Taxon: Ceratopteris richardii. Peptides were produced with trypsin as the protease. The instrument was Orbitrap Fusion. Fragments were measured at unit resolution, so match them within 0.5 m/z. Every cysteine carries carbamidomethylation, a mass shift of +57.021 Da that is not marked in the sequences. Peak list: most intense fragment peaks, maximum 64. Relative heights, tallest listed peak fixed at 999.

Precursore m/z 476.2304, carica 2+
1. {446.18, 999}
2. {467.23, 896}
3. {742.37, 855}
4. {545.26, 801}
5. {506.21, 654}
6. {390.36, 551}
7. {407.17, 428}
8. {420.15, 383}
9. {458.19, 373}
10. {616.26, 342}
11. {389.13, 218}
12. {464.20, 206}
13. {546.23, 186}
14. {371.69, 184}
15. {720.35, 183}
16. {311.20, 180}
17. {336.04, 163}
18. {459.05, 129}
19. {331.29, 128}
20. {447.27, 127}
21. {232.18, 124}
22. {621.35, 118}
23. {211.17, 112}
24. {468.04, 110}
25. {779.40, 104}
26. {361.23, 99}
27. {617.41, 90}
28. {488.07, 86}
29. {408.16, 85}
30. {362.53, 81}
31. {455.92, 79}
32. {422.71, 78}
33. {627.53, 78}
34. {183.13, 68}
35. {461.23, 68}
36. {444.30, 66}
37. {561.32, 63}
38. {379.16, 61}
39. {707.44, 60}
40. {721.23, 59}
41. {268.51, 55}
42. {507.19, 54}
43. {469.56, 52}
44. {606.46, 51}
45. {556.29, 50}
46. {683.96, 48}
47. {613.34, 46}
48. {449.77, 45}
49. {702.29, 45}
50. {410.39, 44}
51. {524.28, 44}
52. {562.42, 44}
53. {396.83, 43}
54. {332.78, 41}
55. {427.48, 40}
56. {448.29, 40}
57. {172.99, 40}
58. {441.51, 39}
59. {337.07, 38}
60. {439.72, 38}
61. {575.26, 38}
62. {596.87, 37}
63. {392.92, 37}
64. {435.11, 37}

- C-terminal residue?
  Arginine, symbol R.

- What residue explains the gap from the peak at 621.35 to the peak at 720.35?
  The gap comes to 99.00. The residue that fits is valine (V), residue mass 99.07.

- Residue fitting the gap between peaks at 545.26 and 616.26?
  gap=71.00; residue=alanine (A); residue mass=71.04

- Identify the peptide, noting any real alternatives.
  GDYAVDVGR [99%]

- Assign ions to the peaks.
  446.18 (y_4), 467.23 (precursor-H2O^2), 545.26 (y_5), 506.21 (b_5), 390.36 (y_7^2), 407.17 (b_4), 616.26 (y_6), 389.13 (b_4-H2O), 546.23 (y_5 13C), 720.35 (b_7), 336.04 (b_3), 331.29 (y_3), 447.27 (y_4 13C), 232.18 (y_2), 621.35 (b_6), 779.40 (y_7), 617.41 (y_6 13C), 408.16 (b_4 13C), 379.16 (a_4), 721.23 (b_7 13C), 507.19 (b_5 13C), 702.29 (b_7-H2O), 172.99 (b_2)

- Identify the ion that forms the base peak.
  m/z 446.18 corresponds to y_4, i.e. the last 4 residues (DVGR), charge 1+.

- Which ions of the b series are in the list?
  b2, b3, b4, b5, b6 and b7.

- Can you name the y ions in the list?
  y2, y3, y4, y5, y6 and y7.